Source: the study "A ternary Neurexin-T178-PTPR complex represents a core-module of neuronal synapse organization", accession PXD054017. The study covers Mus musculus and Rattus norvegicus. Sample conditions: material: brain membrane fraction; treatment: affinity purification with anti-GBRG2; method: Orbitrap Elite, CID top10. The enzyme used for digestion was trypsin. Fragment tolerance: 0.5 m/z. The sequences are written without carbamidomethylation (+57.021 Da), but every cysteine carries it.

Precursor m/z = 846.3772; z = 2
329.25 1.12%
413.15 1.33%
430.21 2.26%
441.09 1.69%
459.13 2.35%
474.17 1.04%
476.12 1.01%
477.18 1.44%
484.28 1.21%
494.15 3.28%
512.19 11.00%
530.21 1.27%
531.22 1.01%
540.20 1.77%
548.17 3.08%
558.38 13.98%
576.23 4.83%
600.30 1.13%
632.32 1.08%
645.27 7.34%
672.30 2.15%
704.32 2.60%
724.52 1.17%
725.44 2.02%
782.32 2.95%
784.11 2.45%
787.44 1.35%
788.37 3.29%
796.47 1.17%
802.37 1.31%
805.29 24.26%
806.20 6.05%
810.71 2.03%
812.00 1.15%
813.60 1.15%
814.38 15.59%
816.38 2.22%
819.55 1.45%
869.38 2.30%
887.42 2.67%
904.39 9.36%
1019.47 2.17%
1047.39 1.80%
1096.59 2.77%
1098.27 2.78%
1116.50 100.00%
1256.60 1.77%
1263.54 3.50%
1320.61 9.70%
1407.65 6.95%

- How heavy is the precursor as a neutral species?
  The m/z less the proton mass (1.00728), all multiplied by 2, is 1690.740 Da.

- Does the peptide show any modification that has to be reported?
  Yes - oxidation on M7.

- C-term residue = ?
  R = arginine.

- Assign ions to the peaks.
  y4 at 430.21; y5 +Q at 558.38; y7 +CS at 805.29; y8 +V at 904.39; y10 +PD at 1116.50; y11 +M(+15.99) at 1263.54; y12 +G at 1320.61; y13 +S at 1407.65; y13^2+ at 704.32; y15^2+ +GV at 782.32; b7 at 576.23; b11 at 1047.39; b10-18 at 869.38; a7 at 548.17; y7 M+1 at 806.20

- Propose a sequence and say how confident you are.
  1) AGGVSGM(+15.99)PDVCSQTGPR - firm, 99%

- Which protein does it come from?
  Aspartate beta-hydroxylase domain-containing protein 1 (Asphd1, Q2TA57, Mus musculus), residues 85 to 101.

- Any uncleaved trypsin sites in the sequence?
  None.